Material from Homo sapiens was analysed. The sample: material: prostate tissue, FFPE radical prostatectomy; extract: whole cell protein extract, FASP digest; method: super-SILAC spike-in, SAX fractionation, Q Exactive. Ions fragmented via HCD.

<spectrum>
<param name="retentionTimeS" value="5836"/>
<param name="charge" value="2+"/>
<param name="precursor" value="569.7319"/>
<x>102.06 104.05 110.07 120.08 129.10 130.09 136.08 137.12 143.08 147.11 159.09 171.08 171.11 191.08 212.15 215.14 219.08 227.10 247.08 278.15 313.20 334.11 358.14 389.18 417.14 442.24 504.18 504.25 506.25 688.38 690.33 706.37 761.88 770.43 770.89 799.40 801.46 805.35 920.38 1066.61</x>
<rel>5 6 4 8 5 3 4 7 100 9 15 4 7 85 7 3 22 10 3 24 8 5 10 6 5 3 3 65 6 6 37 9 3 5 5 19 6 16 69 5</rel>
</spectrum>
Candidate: SMDDWPEMK (confident, 99%)
PTMs: none
Calculated monoisotopic mass: 1137.4471 Da
Explained intensity: 64%
Order taken from the database: S1-M2, P6-E7
Fragment ions: 147.11: y1 +K, 278.15: y2 +M, 504.25: y4 +PE, 690.33: y5 +W, 805.35: y6 +D, 920.38: y7 +D, 219.08: b2 +SM, 334.11: b3 +D, 129.10: y1-H2O, 130.09: y1-NH3, 389.18: y3-H2O, 191.08: a2, 227.10: PE internal, 247.08: MD internal, 358.14: PEM internal, 417.14: DDW internal, 102.06: imm(E), 104.05: imm(M), 159.09: imm(W)